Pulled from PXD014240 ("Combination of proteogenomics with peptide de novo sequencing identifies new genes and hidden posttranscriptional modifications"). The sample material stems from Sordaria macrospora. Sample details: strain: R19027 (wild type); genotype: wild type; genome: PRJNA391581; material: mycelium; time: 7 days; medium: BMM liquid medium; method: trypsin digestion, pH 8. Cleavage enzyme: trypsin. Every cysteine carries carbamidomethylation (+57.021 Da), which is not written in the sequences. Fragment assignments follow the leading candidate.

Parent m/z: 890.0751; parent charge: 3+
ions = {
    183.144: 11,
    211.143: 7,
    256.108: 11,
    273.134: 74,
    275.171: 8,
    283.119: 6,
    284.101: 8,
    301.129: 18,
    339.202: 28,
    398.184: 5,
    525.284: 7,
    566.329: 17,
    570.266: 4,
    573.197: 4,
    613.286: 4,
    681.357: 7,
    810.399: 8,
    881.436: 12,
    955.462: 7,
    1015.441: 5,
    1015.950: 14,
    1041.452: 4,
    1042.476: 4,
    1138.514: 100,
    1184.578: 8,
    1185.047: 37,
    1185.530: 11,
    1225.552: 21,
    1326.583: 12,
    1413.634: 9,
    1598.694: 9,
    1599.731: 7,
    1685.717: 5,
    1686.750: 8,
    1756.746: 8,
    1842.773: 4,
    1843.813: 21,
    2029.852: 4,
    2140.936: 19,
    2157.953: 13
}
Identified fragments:
275.17: y3+ +GAK
566.33: y5+ +YK
681.36: y6+ +D
810.40: y7+ +E
881.44: y8+ +A
1041.45: y9+ +C
1138.51: y10+ +P
1225.55: y11+ +S
613.29: y11++
1326.58: y12+ +T
1413.63: y13+ +S
1598.69: y16+ +GGA
1685.72: y17+ +S
1756.75: y18+ +A
1843.81: y19+ +S
2029.85: y20+ +W
1015.44: y20++
2157.95: y21+ +Q
301.13: b2+ +NW
398.18: b3+ +P
2140.94: y21-NH3+
283.12: b2-H2O+
284.10: b2-NH3+
273.13: a2+
211.14: internal-PI
339.20: internal-PIQ
525.28: internal-WPIQ
573.20: internal-PCAED
Ranked matches:
* NWPIQWSASGGASTSPCAEDYKGAK | 99%
PTMs: only the fixed ones | Formula: C116H170N32O39S | Intensity explained: 78% | Bonds covered: 18 of 24 | Source protein: Peptidase M14 domain-containing protein (SMACR_02021, A0A8S8ZUH1) | Order not shown by the fragments: N1-W2, G10-A12, Y21-K22, G23-K25